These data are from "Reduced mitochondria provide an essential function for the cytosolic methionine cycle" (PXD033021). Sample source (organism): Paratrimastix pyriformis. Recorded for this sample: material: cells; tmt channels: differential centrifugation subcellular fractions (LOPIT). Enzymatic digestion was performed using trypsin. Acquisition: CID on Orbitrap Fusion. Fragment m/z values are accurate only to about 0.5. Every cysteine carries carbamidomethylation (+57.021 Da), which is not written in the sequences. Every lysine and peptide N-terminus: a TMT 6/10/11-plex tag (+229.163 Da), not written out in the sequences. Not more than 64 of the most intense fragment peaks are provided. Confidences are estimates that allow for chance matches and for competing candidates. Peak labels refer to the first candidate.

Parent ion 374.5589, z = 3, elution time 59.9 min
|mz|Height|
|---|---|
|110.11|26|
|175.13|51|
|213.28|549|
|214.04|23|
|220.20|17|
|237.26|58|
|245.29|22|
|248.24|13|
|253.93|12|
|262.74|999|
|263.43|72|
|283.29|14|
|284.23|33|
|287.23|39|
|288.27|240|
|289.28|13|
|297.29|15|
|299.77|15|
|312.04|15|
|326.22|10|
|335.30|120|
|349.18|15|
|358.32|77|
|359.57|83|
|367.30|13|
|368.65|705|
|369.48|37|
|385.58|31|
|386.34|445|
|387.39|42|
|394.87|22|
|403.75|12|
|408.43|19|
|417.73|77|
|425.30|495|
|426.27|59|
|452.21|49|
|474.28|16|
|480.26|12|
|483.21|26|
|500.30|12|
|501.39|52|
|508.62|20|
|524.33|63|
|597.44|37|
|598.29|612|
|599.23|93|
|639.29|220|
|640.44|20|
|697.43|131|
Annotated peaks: 110.11 immonium H; 175.13 y1; 213.28 y3++; 262.74 y4++; 287.23 b1; 288.27 y2; 358.32 a2; 386.34 b2; 387.39 b2 iso1; 417.73 b6++; 425.30 y3; 426.27 y3 iso1; 483.21 b3; 524.33 y4; 598.29 b4; 599.23 b4 iso1; 639.29 y5; 640.44 y5 iso1; 697.43 b5
Hits:
#1 GVPN(deam)VHLR (prob. 0.99)
Modified residues: deamidation on N4; Formula: C47[13C]4H85N14[15N]O13; Theoretical neutral mass: 1120.6556 Da; Explained intensity: 73%; Protein's organism: Paratrimastix pyriformis; Observed mass: 1120.655 Da; Residues whose order the peaks leave open: none